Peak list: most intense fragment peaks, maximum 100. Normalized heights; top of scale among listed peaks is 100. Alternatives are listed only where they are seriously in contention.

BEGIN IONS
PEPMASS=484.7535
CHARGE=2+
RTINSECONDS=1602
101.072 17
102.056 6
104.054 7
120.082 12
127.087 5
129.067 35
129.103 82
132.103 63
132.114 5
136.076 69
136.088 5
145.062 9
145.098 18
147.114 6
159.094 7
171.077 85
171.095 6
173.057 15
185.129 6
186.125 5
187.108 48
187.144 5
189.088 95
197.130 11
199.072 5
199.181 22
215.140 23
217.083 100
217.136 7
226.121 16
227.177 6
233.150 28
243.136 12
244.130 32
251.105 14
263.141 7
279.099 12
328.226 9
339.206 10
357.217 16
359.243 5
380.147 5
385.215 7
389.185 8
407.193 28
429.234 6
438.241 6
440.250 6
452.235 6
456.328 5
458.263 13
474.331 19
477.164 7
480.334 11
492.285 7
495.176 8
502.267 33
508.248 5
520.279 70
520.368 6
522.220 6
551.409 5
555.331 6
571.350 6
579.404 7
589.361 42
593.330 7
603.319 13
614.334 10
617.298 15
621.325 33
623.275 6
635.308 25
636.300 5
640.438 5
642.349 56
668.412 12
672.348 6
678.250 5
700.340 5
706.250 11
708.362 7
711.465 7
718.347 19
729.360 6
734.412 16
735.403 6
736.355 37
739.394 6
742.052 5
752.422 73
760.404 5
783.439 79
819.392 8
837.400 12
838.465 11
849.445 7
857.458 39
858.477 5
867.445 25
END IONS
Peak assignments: 132.103 is y1; 136.076 is imm(Y); 189.088 is a2; 199.072 is b2-H2O; 215.140 is y2-H2O; 217.083 is b2; 233.150 is y2; 328.226 is y3-H2O; 357.217 is int(DKL); 380.147 is b3; 407.193 is int(YDK); 456.328 is y4-H2O; 458.263 is int(DKLT); 474.331 is y4; 477.164 is b4-H2O; 495.176 is b4; 520.279 is int(YDKL); 522.220 is int(DYDK); 571.350 is y5-H2O; 589.361 is y5; 623.275 is b5; 708.362 is a6; 718.347 is b6-H2O; 734.412 is y6-H2O; 735.403 is y6-NH3; 736.355 is b6; 752.422 is y6; 819.392 is b7-H2O; 837.400 is b7; 849.445 is y7-H2O; 867.445 is y7
Plausible peptides: {"TDYDKLTL": "99%"}
Mods: none; Theoretical neutral mass: 967.4862 Da; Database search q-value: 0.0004; Termini: one end was not made by the enzyme; Residues the ladder does not order: none

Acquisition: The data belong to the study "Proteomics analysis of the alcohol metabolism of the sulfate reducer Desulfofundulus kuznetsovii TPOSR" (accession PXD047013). The specimen is from Desulfofundulus sp. TPOSR. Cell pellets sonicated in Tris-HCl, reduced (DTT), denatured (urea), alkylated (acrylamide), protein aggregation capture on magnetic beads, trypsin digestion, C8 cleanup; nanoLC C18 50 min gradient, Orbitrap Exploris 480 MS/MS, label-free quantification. Sample conditions: strain: TPOSR (DSM 110707); genome: GCF_011393055.1; material: cells; time: mid-exponential phase. The enzyme used for digestion was trypsin. Recorded with HCD fragmentation (instrument: Orbitrap Exploris 480).